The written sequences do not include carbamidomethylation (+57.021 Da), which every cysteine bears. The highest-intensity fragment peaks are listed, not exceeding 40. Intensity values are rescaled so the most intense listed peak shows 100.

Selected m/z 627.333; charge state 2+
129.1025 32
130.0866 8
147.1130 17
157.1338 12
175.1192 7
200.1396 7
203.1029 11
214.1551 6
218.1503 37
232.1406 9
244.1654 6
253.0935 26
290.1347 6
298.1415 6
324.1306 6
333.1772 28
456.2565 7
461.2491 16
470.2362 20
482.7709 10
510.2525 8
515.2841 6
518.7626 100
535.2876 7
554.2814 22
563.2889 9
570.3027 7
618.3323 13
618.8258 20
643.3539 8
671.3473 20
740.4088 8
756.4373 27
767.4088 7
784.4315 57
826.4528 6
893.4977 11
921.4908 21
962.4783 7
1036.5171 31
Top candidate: RGLENTLHDAK (high)
PTMs: none
Molecular formula: C52H88N18O18
Calculated mass: 1252.6524 Da
Matched intensity: 83%
Cleavages seen: 7 of 10
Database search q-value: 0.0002
From protein: Phakinin (BFSP2, Q13515)
Measured neutral mass: 1252.651 Da
Order taken from the database: R1-E4
Peak assignments:
129.1025 32 y1-H2O
130.0866 8 y1-NH3
147.1130 17 y1
157.1338 12 ?
175.1192 7 ?
200.1396 7 y2-H2O
203.1029 11 ?
214.1551 6 ?
218.1503 37 y2
232.1406 9 ?
244.1654 6 ?
253.0935 26 internal HD
290.1347 6 ?
298.1415 6 ?
324.1306 6 internal HDA
333.1772 28 y3
456.2565 7 b4
461.2491 16 b8^2
470.2362 20 y4
482.7709 10 ?
510.2525 8 b9-NH3^2
515.2841 6 ?
518.7626 100 b9^2
535.2876 7 ?
554.2814 22 b10^2
563.2889 9 ?
570.3027 7 b5
618.3323 13 precursor-H2O^2
618.8258 20 precursor-NH3^2
643.3539 8 a6
671.3473 20 b6
740.4088 8 ?
756.4373 27 a7
767.4088 7 b7-NH3
784.4315 57 b7
826.4528 6 ?
893.4977 11 a8
921.4908 21 b8
962.4783 7 ?
1036.5171 31 b9

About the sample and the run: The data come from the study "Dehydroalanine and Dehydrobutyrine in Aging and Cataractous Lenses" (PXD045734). The sample originates from Homo sapiens. Sample conditions: material: lens fiber cells; extract: urea-insoluble fraction. Proteolysis: trypsin. The spectra come from Q Exactive, and fragmentation was by HCD.